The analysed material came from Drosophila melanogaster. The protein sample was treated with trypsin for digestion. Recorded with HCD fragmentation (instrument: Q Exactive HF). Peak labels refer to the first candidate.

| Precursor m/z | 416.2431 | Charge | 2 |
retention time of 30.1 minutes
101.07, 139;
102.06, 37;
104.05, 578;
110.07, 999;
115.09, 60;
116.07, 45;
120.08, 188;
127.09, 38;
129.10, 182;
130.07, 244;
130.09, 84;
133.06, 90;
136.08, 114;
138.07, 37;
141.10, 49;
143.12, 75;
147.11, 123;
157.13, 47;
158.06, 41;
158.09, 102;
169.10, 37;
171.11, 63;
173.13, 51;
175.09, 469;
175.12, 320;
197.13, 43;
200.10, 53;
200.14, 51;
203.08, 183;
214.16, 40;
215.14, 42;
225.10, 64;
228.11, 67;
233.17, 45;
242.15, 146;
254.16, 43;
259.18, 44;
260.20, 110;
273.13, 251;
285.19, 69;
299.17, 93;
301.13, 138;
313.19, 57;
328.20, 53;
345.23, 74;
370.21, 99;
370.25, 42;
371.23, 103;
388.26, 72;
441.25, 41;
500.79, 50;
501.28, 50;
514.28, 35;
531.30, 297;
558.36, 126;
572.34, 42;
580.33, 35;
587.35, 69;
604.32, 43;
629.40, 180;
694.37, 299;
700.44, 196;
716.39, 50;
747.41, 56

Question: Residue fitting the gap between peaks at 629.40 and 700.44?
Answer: Measured gap 71.04 versus residue mass 71.04: a match to alanine (A).

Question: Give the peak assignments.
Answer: y1 at 147.11; y2 at 260.20; y3 at 388.26; y5 at 558.36; y6 at 629.40; y7 at 700.44; b2 at 203.08; y1-H2O at 129.10; y1-NH3 at 130.09; y3-H2O at 370.25; y3-NH3 at 371.23; a2 at 175.09; internal AAG at 200.10; internal AGL at 242.15; internal GLQ at 299.17; internal AAGL at 313.19; internal AGLQ at 370.21; immonium Q at 101.07; immonium M at 104.05

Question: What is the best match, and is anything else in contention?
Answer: MAAGLQLK
Match confidence: 99%